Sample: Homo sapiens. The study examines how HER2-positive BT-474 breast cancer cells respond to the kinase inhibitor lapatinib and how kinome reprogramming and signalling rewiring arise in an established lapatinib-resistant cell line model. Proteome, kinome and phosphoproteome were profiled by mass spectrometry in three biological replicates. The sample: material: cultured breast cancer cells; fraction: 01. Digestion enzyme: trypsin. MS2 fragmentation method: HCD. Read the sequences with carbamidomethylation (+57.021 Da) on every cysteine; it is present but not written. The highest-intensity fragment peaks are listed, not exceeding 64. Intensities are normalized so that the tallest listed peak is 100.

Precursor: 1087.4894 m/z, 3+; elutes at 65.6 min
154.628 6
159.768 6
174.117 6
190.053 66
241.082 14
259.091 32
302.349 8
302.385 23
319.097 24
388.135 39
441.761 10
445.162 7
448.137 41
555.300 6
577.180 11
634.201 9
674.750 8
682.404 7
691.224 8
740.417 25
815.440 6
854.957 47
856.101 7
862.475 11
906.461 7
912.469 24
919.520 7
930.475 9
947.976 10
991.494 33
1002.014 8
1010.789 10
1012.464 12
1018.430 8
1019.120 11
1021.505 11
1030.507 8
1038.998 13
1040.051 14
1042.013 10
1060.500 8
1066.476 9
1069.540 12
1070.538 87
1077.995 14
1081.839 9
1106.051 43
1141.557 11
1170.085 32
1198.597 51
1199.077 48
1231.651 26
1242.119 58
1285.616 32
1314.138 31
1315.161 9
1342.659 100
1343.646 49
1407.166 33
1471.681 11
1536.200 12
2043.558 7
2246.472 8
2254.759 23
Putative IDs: {"[+42.0106]-M[+15.9949]EEEGGSSGGAAGTSADGGDGGEQLLTVKHELR": "confident"}
Monoisotopic mass: 3259.4535 Da; Explained intensity: 68%; Bond coverage: 20 of 32; From protein: Ribosomal protein S6 kinase alpha-5 (RPS6KA5, O75582); Protein positions: 1-33; Protein's organism: Homo sapiens; Residues whose order the peaks leave open: G18-D20, G21-L26, T27-V28, K29-R33
Identified fragments: 682.40 = y5, 441.76 = y7²⁺, 740.42 = y13²⁺, 854.96 = y16²⁺, 912.47 = y17²⁺, 947.98 = y18²⁺, 991.49 = y19²⁺, 1042.01 = y20²⁺, 1070.54 = y21²⁺, 1106.05 = y22²⁺, 1141.56 = y23²⁺, 1170.09 = y24²⁺, 1198.60 = y25²⁺, 1242.12 = y26²⁺, 1285.62 = y27²⁺, 1314.14 = y28²⁺, 1342.66 = y29²⁺, 1407.17 = y30²⁺, 1471.68 = y31²⁺, 1536.20 = y32²⁺, 190.05 = b1, 319.10 = b2, 448.14 = b3, 577.18 = b4, 634.20 = b5, 691.22 = b6, 241.08 = internal EE-H2O, 259.09 = internal EE, 388.14 = internal EEE